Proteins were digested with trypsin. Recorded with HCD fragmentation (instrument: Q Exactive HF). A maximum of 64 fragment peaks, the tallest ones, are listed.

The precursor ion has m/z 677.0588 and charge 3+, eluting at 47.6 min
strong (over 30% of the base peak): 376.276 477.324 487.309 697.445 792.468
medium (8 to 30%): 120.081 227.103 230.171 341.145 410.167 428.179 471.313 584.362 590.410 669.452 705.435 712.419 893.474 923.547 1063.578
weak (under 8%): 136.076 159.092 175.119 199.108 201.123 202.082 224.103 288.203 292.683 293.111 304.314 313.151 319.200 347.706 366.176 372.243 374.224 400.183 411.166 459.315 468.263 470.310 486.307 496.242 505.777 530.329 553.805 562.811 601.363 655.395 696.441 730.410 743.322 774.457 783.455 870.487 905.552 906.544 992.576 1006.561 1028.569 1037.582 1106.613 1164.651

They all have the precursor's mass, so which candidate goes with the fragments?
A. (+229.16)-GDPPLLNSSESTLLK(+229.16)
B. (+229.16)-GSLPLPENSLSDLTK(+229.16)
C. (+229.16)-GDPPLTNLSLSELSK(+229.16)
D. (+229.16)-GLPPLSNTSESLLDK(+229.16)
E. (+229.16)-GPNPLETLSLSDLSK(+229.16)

The answer is B, (+229.16)-GSLPLPENSLSDLTK(+229.16). In terms of matched b and y ions, the counts are 1 for A, 13 for B, 6 for C, 1 for D and 1 for E.

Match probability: 99%
Labelled peaks: 199.108 = internal PE-CO | 201.123 = internal SL | 202.082 = internal NS | 227.103 = internal PE | 230.171 = tag ion | 341.145 = internal PEN | 374.224 = b2 | 376.276 = y1 | 428.179 = internal PENS | 459.315 = a3 | 477.324 = y2 | 487.309 = b3 | 584.362 = b4 | 590.410 = y3 | 669.452 = a5 | 697.445 = b5 | 705.435 = y4 | 774.457 = y5-H2O | 792.468 = y5 | 905.552 = y6 | 923.547 = b7 | 992.576 = y7 | 1037.582 = b8